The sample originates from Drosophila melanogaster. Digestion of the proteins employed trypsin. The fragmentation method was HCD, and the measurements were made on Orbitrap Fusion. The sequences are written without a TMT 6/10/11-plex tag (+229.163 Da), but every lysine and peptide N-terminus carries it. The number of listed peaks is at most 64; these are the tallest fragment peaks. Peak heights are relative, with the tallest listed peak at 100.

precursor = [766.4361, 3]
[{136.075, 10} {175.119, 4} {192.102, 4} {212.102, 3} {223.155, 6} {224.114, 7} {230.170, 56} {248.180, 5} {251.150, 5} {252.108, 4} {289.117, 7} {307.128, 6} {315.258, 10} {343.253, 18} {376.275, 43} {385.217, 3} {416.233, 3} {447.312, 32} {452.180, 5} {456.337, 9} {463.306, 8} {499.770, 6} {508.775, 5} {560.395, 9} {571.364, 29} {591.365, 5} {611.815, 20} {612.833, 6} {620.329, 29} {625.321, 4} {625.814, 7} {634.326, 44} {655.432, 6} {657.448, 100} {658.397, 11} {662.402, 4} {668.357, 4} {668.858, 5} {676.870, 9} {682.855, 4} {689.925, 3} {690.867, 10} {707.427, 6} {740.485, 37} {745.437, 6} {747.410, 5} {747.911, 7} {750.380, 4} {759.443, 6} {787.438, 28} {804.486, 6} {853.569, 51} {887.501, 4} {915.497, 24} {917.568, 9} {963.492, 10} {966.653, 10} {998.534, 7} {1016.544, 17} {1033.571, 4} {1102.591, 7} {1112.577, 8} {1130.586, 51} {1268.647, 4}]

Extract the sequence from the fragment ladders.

Precursor m/z = 766.4361, charge = 3+, neutral mass = 2296.286 Da.

With water plus a proton (19.018) as the starting point, the y ladder from the C-terminus reads:
y1 376.275: +357.257 = K(+229.16)
y2 447.312: +71.037 = A
y3 560.395: +113.083 = L/I
y4 657.448: +97.053 = P
y5 804.486: +147.038 = M(+15.99)
y6 917.568: +113.082 = L/I
From: last y ion; to: whole peptide (MH+); difference: 1379.73 = a gap, not read here

From the N-terminus, the b series, with one proton (1.007) as its origin:
b1 343.253: +342.246 = L/I with the terminal +229.16
b2 456.337: +113.084 = L/I
b3 571.364: +115.027 = D
b4 658.397: +87.033 = S
b5 787.438: +129.041 = E
b6 915.497: +128.059 = Q
b7 1016.544: +101.047 = T
b8 1130.586: +114.042 = N

Between the cleavages of b 1130.586 and y 917.568, by the precursor mass: 250.15 = a gap consistent with H + L/I

From these steps alone: LLDSEQTN<250.15>LM(+15.99)PLAK. Read L as L or I.

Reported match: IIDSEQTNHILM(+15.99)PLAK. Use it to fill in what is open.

250.15 = HI (calculated 250.143)
Its calculated mass is 2296.287 Da, and the precursor gives 2296.286.

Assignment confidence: near certain, 99%
Peak annotations:
mz,ion
223.155,internal HI-CO
224.114,internal NH-CO
230.170,tag ion
251.150,internal HI
252.108,internal NH
315.258,a1+
343.253,b1+
376.275,y1+
447.312,y2+
456.337,b2+
560.395,y3+
571.364,b3+
625.321,b9-H2O++
625.814,b9-NH3++
634.326,b9++
657.448,y4+
658.397,b4+
690.867,b10++
740.485,y5-CH4SO+
747.410,b11++
747.911,b11++ iso1
759.443,a5+
787.438,b5+
804.486,y5+
853.569,y6-CH4SO+
887.501,a6+
915.497,b6+
917.568,y6+
966.653,y7-CH4SO+
998.534,b7-H2O+
1016.544,b7+
1102.591,a8+
1112.577,b8-H2O+
1130.586,b8+